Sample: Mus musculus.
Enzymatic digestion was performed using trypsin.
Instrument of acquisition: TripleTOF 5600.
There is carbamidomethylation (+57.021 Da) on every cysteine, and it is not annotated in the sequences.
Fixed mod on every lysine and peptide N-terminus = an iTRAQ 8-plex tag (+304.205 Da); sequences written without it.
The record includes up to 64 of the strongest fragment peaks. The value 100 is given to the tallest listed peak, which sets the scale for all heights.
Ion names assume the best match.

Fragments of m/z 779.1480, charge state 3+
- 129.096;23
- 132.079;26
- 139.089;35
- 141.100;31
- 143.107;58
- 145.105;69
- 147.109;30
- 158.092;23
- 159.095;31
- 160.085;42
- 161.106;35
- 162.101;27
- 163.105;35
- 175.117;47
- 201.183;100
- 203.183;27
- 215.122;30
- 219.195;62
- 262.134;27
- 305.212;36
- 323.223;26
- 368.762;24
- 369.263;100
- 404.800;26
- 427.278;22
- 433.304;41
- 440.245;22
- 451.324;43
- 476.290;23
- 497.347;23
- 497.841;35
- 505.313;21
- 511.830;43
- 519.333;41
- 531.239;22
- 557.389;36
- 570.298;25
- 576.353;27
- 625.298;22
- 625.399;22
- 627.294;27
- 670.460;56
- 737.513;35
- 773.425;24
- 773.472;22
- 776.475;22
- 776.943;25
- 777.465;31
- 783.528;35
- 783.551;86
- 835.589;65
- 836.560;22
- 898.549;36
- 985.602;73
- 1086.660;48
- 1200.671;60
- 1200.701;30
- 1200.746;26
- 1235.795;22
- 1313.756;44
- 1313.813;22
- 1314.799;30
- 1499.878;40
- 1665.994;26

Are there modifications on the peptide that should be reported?
No, there is none to report.

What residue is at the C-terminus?
That is arginine (R).

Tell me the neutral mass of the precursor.
2334.422 Da, i.e. (m/z − 1.00728) × 3.

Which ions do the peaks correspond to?
175.117 y1, 670.460 y6, 783.551 y7, 985.602 y9, 1086.660 y10, 1200.701 y11, 1313.756 y12, 1499.878 y13, 737.513 b1, 369.263 b1²⁺, 511.830 b3²⁺, 625.399 b5²⁺, 776.943 b8²⁺, 1665.994 b9, 158.092 y1-NH3, 773.472 parent-NH3³⁺, 305.212 tag ion

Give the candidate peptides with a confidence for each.
KVWINTSDIILVGLR, 99%

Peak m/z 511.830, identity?
What appears at m/z 511.830 is b3²⁺, namely the first 3 residues (KVW), charge 2+.

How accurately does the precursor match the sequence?
The error is -1.2 ppm, given a calculated m/z of 779.1489.